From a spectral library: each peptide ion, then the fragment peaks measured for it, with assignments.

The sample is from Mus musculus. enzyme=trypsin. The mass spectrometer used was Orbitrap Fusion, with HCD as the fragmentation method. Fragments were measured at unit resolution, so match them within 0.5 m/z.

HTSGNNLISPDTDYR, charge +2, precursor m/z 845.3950
129.1 17
147.1 23
175.2 35 y1
200.2 54
218.2 31
228.1 33
239.1 30 b2
303.2 19
311.2 11
329.2 16
331.2 25
338.2 61 y2
371.2 12
489.2 18
500.4 17
532.3 12
554.3 19 y4
576.4 15
696.4 12
724.4 16 b7
766.3 23 y6
772.7 13
779.6 11
781.5 22
787.6 19
813.6 29
828.5 30
836.7 100 parent-H2O²⁺
853.4 39 y7
915.5 12
924.4 14 b9
966.5 38 y8
1002.4 21
1116.6 13
1117.6 11
1231.7 21
1232.6 17
1360.6 17
1361.7 12
1451.7 17 y13
Conf.: very high, 99%

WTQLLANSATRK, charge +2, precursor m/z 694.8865
129.2 21 y1-H2O
130.2 19
136.2 33
159.1 27
175.1 26
234.2 61
249.2 15
262.2 39
288.1 23 b2
322.2 40
359.3 32
398.2 22 b3-H2O
416.3 28 b3
425.2 31
474.5 22
529.3 22 b4
543.0 27
551.5 34 y10²⁺
562.4 17 y5
564.8 53
571.4 92
602.0 42 y11²⁺
676.4 43 y6
677.5 42
686.7 100
708.4 70
747.4 80 y7
748.4 28 y7+i
791.4 20
819.4 25
837.5 50
860.5 74 y8
861.5 31 y8+i
948.4 14
965.5 60
973.6 56 y9
974.6 22 y9+i
1101.6 40 y10
1102.6 24 y10+i
1128.5 60
Conf.: very high, 99%

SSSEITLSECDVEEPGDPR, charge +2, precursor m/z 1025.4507
129.1 5
175.2 7
244.1 4 b3-H2O
272.2 100 y2
273.2 8
330.2 4
355.1 4
373.1 9 b4-H2O
391.2 11 b4
476.3 5 a5
486.2 4 b5-H2O
504.2 6 b5
541.3 30 y5
542.3 7 y5+i
569.3 7
587.3 11 b6-H2O
605.3 8 b6
670.4 10 y6
700.4 6 b7-H2O
718.5 5 b7
787.3 4 b8-H2O
799.4 7 y7
888.6 4
894.5 4
895.3 9 y16²⁺
898.5 7 y8
912.5 7
938.4 4 y17²⁺
996.4 3 y9-NH3
997.6 6
999.8 5
1007.7 8
1008.6 6
1016.7 7 parent-H2O²⁺
1031.7 9
1116.5 11 y10
1245.5 8 y11
1332.5 23 y12
1333.5 10 y12+i
1445.6 5 y13
Conf.: very high, 99%

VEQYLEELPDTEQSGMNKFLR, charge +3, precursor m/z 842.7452
129.1 9
157.1 7 y1-H2O
175.1 8 y1
185.1 13
201.2 16 a2
229.2 15 b2
243.2 13
258.1 7
259.1 8
357.1 26 b3
372.2 10
520.1 7
628.4 7
656.4 7
720.4 7
753.5 7
760.9 17
762.1 100 y13²⁺
763.1 16
791.4 18 y6-NH3
818.6 28 y14²⁺
819.4 9
865.5 7 y7
883.1 26 y15²⁺
904.5 22
938.8 15
947.7 39 y16²⁺
948.5 16
952.5 10 y8
1003.8 31 y17²⁺
1004.5 18 b8
1005.1 12
1080.6 9 y9
1085.8 27 y18²⁺
1086.8 11
1131.7 16
1140.9 8
1141.8 7
1150.2 8
1259.6 10
Conf.: very high, 99%

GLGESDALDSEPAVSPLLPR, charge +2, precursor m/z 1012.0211
129.1 16
136.1 13
175.1 15 y1
263.1 13
272.2 35 y2
274.2 12
357.2 10 b4
385.2 13 y3
502.2 12
595.4 36 y5
596.4 12 y5+i
612.3 12 b7-H2O
628.3 13
630.3 11 b7
682.5 47 y6
683.5 18 y6+i
743.4 13 b8
802.9 11
840.4 12 b9-H2O
909.3 12
910.4 10
949.6 100 y9
950.6 66 y9+i
951.6 15
968.5 11
1003.5 12
1056.3 12
1078.6 21 y10
1079.7 13 y10+i
1102.3 11
1121.6 10
1144.8 11
1161.8 12
1165.7 37 y11
1166.7 32 y11+i
1280.7 49 y12
1281.7 34 y12+i
1282.8 11
1393.8 19 y13
1394.8 17 y13+i
Conf.: very high, 99%